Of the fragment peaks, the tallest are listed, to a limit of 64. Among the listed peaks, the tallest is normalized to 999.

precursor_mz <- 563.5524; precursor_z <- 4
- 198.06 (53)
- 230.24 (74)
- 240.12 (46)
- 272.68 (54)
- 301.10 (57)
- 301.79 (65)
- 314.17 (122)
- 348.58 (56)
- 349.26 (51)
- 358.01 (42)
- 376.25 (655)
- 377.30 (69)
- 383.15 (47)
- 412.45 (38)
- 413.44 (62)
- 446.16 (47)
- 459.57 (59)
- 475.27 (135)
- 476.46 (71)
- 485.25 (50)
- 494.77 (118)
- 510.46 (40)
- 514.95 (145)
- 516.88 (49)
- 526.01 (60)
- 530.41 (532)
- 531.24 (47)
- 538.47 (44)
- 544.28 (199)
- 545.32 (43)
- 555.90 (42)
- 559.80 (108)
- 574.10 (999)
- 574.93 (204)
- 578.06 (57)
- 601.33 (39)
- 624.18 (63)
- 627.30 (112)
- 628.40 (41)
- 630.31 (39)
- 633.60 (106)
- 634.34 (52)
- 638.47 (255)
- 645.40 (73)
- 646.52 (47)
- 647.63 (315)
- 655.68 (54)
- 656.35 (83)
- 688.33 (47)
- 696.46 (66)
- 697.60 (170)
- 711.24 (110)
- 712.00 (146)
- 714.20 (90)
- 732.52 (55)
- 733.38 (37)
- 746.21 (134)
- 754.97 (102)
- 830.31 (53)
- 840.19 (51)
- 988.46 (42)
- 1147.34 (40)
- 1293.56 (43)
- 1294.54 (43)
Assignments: y3-98^2+ at 272.68 | y1 at 376.25 | y1 iso1 at 377.30 | y2 at 475.27 | b7^2+ at 494.77 | b8^2+ at 530.41 | y3-98 at 544.28 | y3-98 iso1 at 545.32 | b9^2+ at 574.10 | b10-18^2+ at 638.47 | y4-98 at 645.40 | b10^2+ at 647.63 | b11^2+ at 711.24 | y5-98 at 732.52 | b12^2+ at 754.97 | y5 at 830.31 | b14-98^2+ at 840.19 | b7 at 988.46
Suggested sequence: (tmt)-SRPFTVAASFQSTS(ph)VK(tmt) (confidence 0.85); else (tmt)-SRPFTVAASFQS(ph)TSVK(tmt) (confidence 0.05)
Same sequence; the site is what is uncertain.
Modified residues: a TMT 6/10/11-plex tag on the N-terminus, phosphorylation on S14 and a TMT 6/10/11-plex tag on K16; Calculated monoisotopic mass: 2250.1815 Da; Mass error: -0.5 ppm; Explained intensity: 55%; Bonds covered: 8 of 15; Protein: LIM domain and actin-binding protein 1 (LIMA1, Q9UHB6); Residues: 588-603; Protein's organism: Homo sapiens; Observed mass: 2250.180 Da; Order not shown by the fragments: S1-A7, T13-S14

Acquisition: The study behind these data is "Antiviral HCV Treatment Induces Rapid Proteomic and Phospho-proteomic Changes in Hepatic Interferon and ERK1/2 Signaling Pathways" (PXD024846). Taxonomy: Homo sapiens. Sample details: material: liver biopsy; clinical group: chronic hepatitis C virus infection; treatment: before and after direct-acting antiviral therapy mixed in TMT plex. Mass spectrometer: Orbitrap Fusion. Fragment masses are of low resolution, good to about 0.5 m/z.